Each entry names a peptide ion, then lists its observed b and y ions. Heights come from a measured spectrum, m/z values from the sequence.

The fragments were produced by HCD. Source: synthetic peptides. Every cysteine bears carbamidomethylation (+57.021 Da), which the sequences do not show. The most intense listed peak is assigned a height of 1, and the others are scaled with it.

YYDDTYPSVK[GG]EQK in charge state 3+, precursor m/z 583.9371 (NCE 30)
[147.11,0.07] y1
[275.17,0.04] y2
[327.13,0.09] b2
[373.21,0.03] y5^2
[404.21,0.06] y3
[442.16,0.06] b3
[465.26,0.67] y7^2
[546.79,0.09] y8^2
[557.19,0.06] b4
[646.35,0.25] y4
[658.24,0.18] b5
[745.42,0.12] y5
[793.87,0.02] y12^2
[821.30,0.06] b6
[832.45,0.27] y6
[929.51,1.00] y7
[1092.57,0.06] y8
[1193.62,0.01] y9

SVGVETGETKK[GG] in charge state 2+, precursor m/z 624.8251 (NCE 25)
[187.11,0.24] b2
[244.13,0.31] b3
[261.16,0.13] y1
[343.20,0.30] b4
[389.25,0.05] y2
[453.73,0.07] y7^2
[472.24,0.16] b5
[490.30,0.11] y3
[503.26,0.06] y8^2
[531.77,0.41] y9^2
[573.29,0.05] b6
[619.34,0.09] y4
[676.36,0.39] y5
[777.41,0.69] y6
[906.45,1.00] y7
[1005.52,0.08] y8
[1062.54,0.68] y9

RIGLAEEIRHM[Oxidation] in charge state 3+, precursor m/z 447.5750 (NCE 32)
[166.05,0.44] y1
[270.19,0.08] b2
[286.65,0.11] y4^2
[303.11,0.14] y2
[327.21,0.52] b3
[351.17,0.05] y5^2
[415.69,0.03] y6^2
[440.30,1.00] b4
[451.21,0.04] y7^2
[459.21,0.21] y3
[511.34,0.78] b5
[519.81,0.53] b9^2
[572.30,0.28] y4
[588.34,0.19] b10^2
[640.38,0.45] b6
[701.34,0.30] y5
[769.42,0.30] b7
[830.38,0.17] y6
[882.50,0.06] b8
[901.42,0.05] y7
[1038.61,0.04] b9

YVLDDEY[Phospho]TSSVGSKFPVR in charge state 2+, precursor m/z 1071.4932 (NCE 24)
[175.12,0.26] y1
[263.14,0.30] b2
[371.24,0.64] y3
[491.25,0.12] b4
[518.31,0.28] y4
[606.28,0.13] b5
[768.86,0.17] y13^2
[790.46,0.79] y7
[826.37,0.68] y14^2
[883.89,0.73] y15^2
[889.53,0.14] y8
[940.43,1.00] y16^2
[976.56,0.20] y9
[978.35,0.13] b7
[989.96,0.15] y17^2
[1164.64,0.22] y11
[1407.67,0.15] y12

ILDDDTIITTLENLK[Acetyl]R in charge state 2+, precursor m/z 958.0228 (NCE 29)
[175.12,0.17] y1
[227.18,0.16] b2
[342.20,0.04] b3
[345.22,0.07] y2
[457.23,0.05] b4
[458.31,0.03] y3
[572.26,0.06] b5
[572.35,0.16] y4
[673.30,0.23] b6
[701.39,0.22] y5
[786.39,0.11] b7
[814.48,0.21] y6
[915.53,0.39] y7
[1016.57,0.99] y8
[1129.66,1.00] y9
[1242.74,0.31] y10
[1343.79,0.17] y11
[1573.84,0.10] y13
[1688.87,0.12] y14

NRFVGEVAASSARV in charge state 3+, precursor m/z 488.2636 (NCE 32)
[118.09,0.01] y1
[260.15,0.02] y5^2
[271.15,0.03] b2
[345.22,0.08] y3
[352.18,0.06] b6^2
[401.71,0.06] b7^2
[418.22,0.03] b3
[432.26,0.22] y4
[437.23,0.03] b8^2
[517.29,0.10] b4
[519.29,0.63] y5
[574.31,0.12] b5
[590.33,0.64] y6
[661.36,0.45] y7
[703.35,1.00] b6
[760.43,0.04] y8
[802.42,0.35] b7
[873.46,0.12] b8
[944.49,0.01] b9

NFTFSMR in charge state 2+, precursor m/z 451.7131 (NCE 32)
[175.12,0.25] y1
[262.12,0.12] b2
[306.16,0.06] y2
[363.17,0.03] b3
[393.19,0.25] y3
[540.26,0.52] y4
[641.31,1.00] y5
[788.38,0.06] y6

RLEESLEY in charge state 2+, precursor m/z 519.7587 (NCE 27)
[182.08,0.81] y1
[308.16,0.01] b5^2
[311.12,0.05] y2
[399.24,0.03] b3
[528.28,0.06] b4
[615.31,0.31] b5
[728.39,0.64] b6
[857.44,1.00] b7

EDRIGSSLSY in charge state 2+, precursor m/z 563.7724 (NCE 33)
[182.08,1.00] y1
[269.11,0.88] y2
[373.18,0.03] b7^2
[401.18,0.08] b3
[429.72,0.01] b8^2
[473.24,0.06] b9^2
[514.26,0.05] b4
[571.28,0.06] b5
[658.32,0.10] b6
[726.37,0.01] y7
[745.35,0.63] b7
[858.43,0.74] b8
[882.47,0.03] y8
[945.46,0.48] b9

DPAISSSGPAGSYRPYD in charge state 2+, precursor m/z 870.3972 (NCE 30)
[134.04,0.01] y1
[213.09,0.21] b2
[284.12,1.00] b3
[394.16,0.06] y3
[397.21,0.18] b4
[484.24,0.11] b5
[513.24,0.02] y9^2
[550.26,0.05] y4
[571.27,0.02] b6
[658.30,0.02] b7
[713.33,0.03] y5
[715.33,0.02] b8
[800.36,0.03] y6
[803.88,0.01] b16^2
[812.88,0.02] y16^2
[857.38,0.10] y7
[928.42,0.02] y8
[1025.47,0.19] y9
[1082.49,0.23] y10
[1169.52,0.18] y11
[1256.55,0.20] y12
[1343.59,0.62] y13
[1346.63,0.03] b14
[1456.67,0.09] y14
[1527.71,0.03] y15

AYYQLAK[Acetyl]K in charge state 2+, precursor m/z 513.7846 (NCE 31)
[147.11,0.10] y1
[235.11,0.38] b2
[315.20,0.01] y5^2
[317.22,0.34] y2
[388.26,0.41] y3
[396.73,0.11] y6^2
[398.17,0.06] b3
[478.27,0.03] y7^2
[501.34,0.68] y4
[526.23,0.03] b4
[629.40,0.40] y5
[639.31,0.02] b5
[792.46,1.00] y6
[955.52,0.05] y7